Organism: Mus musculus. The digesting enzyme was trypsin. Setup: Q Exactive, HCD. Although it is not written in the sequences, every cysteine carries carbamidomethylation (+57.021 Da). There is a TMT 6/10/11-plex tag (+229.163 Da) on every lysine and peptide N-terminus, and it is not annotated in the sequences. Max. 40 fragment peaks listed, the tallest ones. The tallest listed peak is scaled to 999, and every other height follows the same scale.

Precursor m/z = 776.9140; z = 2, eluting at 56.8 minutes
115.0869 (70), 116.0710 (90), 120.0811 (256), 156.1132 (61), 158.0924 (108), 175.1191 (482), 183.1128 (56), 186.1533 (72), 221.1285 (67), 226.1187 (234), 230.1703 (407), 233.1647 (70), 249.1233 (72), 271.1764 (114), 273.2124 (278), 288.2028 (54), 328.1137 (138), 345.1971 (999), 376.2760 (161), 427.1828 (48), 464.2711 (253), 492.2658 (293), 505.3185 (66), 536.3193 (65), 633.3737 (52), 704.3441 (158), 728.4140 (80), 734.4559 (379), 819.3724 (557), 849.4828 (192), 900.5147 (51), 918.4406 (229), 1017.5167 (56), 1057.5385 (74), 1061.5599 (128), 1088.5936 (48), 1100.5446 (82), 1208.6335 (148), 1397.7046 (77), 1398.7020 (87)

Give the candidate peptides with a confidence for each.
DFPDDVVTFIR
Estimated confidence: secure

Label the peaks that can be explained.
- 345.1971: b1
- 819.3724: b5
- 175.1191: y1
- 230.1703: intact tag
- 734.4559: y6
- 492.2658: b2
- 120.0811: imm. F
- 464.2711: a2
- 918.4406: b6
- 849.4828: y7
- 704.3441: b4
- 1208.6335: y10
- 328.1137: int. PDD
- 1061.5599: y9
- 271.1764: y2-NH3
- 158.0924: y1-NH3
- 1100.5446: b8-H2O
- 249.1233: int. TF
- 221.1285: int. TF-CO
- 536.3193: y4
- 1017.5167: b7
- 288.2028: y2
- 427.1828: int. PDDV

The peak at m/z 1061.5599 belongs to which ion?
m/z 1061.5599 is y9: the last 9 residues (PDDVVTFIR), charge 1+.